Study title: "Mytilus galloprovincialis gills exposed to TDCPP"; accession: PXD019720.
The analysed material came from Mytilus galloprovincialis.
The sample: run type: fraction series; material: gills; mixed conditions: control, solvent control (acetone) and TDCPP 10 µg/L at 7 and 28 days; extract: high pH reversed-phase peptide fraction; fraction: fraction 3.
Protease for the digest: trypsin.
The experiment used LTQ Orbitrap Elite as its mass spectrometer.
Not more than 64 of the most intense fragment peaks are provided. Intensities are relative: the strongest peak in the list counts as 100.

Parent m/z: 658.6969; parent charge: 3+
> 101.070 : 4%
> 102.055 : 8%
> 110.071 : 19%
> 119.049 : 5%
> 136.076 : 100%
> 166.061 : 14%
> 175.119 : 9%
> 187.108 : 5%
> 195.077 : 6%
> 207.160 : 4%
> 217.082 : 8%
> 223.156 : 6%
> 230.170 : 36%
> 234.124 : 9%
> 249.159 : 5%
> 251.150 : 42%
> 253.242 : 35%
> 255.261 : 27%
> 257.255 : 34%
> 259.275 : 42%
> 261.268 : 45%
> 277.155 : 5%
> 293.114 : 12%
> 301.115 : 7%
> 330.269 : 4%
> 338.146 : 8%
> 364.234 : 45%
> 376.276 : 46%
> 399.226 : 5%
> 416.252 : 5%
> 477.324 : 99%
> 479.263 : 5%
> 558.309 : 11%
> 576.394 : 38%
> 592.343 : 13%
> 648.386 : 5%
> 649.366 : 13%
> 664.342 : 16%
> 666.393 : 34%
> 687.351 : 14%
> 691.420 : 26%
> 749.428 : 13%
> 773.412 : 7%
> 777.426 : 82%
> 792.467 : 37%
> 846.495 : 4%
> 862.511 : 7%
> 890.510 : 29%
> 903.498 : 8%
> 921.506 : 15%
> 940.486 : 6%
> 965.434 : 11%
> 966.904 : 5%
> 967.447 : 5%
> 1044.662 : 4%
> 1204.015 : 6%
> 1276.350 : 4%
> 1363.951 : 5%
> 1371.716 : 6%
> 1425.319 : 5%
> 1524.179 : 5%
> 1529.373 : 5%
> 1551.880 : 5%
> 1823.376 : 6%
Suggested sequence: IHLLDGQLYETDVTK[+229.1629] [99%]
Mods: a TMT 6/10/11-plex tag on K15
Precursor error: +0.8 ppm
Share of listed intensity explained: 63%
Bond coverage: 12 of 14
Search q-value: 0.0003
Source protein: Erythrocyte membrane protein band 4.1 (MGAL_10B088101, A0A8B6FT17)
Location: 196-210
Ions assigned: {"136.076": "immonium Y", "477.324": "b4", "777.426": "b7", "376.276": "y1", "364.234": "b3", "251.150": "b2", "576.394": "y3", "792.467": "y5", "230.170": "whole tag", "890.510": "b8", "691.420": "y4", "110.071": "immonium H", "921.506": "y6", "749.428": "a7", "649.366": "b6", "592.343": "b5", "293.114": "int YE", "102.055": "immonium E", "903.498": "y6-18", "217.082": "int TD", "862.511": "a8", "301.115": "int DGQ", "223.156": "a2", "249.159": "int LY-28", "479.263": "int HLLD", "277.155": "int LY", "399.226": "int LLDG", "101.070": "immonium Q"}